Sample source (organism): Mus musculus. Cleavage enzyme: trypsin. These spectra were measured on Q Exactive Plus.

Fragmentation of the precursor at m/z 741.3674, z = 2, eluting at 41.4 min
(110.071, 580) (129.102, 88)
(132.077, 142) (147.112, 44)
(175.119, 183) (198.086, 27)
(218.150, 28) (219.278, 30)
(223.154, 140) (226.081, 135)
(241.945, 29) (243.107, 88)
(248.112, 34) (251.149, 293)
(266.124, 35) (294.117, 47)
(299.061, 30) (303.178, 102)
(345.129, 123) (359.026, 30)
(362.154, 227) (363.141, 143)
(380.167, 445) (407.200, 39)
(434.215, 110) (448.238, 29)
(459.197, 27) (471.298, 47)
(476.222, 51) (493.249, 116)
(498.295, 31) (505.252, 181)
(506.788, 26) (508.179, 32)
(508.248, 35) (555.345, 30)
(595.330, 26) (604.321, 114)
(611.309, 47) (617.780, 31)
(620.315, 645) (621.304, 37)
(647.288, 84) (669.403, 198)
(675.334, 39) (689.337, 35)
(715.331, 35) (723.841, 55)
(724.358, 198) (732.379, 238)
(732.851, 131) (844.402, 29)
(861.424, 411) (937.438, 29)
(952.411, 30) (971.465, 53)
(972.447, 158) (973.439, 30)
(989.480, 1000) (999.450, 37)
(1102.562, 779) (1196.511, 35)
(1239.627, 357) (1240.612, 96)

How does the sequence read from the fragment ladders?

In neutral form, the 2+ precursor at m/z 741.3674 has a mass of 1480.720 Da.

Stepping through the y ions from the C-terminus, beginning from water plus a proton (19.018):
y1 175.119: +156.101 = R
y2 303.178: +128.059 = Q
y3 434.215: +131.037 = M
y4 505.252: +71.037 = A
y5 604.321: +99.069 = V
y6 732.379: +128.058 = Q
y7 861.424: +129.045 = E
y8 989.480: +128.056 = Q
y9 1102.562: +113.082 = L/I
y10 1239.627: +137.065 = H
From the last y ion to the whole peptide (MH+): 242.10 = a mass that would fit N + Q

b series read N-terminus first; origin at a proton (1.007):
b2 243.107: +242.100 = a mass that would fit N + Q
b3 380.167: +137.060 = H
b4 493.249: +113.082 = L/I
b5 621.304: +128.055 = Q

Combined: <242.100>HLQEQVAMQR. These steps give only the mass of each gap. I and L are not distinguished.

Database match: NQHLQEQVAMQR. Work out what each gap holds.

242.100 = NQ (calculated 242.102)
Total: 1480.720 Da calculated, 1480.720 Da from the precursor.

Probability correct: 99%
Peak labels:
| m/z | ion |
|---|---|
| 175.119 | y1 |
| 303.178 | y2 |
| 434.215 | y3 |
| 505.252 | y4 |
| 604.321 | y5 |
| 732.379 | y6 |
| 861.424 | y7 |
| 989.480 | y8 |
| 1102.562 | y9 |
| 1239.627 | y10 |
| 620.315 | y10 2+ |
| 243.107 | b2 |
| 380.167 | b3 |
| 493.249 | b4 |
| 621.304 | b5 |
| 844.402 | y7-NH3 |
| 971.465 | y8-H2O |
| 972.447 | y8-NH3 |
| 611.309 | y10-H2O 2+ |
| 675.334 | y11-H2O 2+ |
| 226.081 | b2-NH3 |
| 362.154 | b3-H2O |
| 363.141 | b3-NH3 |
| 476.222 | b4-NH3 |
| 732.851 | prec-NH3 2+ |
| 223.154 | int(HL-CO) |
| 251.149 | int(HL) |
| 266.124 | int(QH) |
| 508.248 | int(HLQE) |
| 110.071 | immonium H |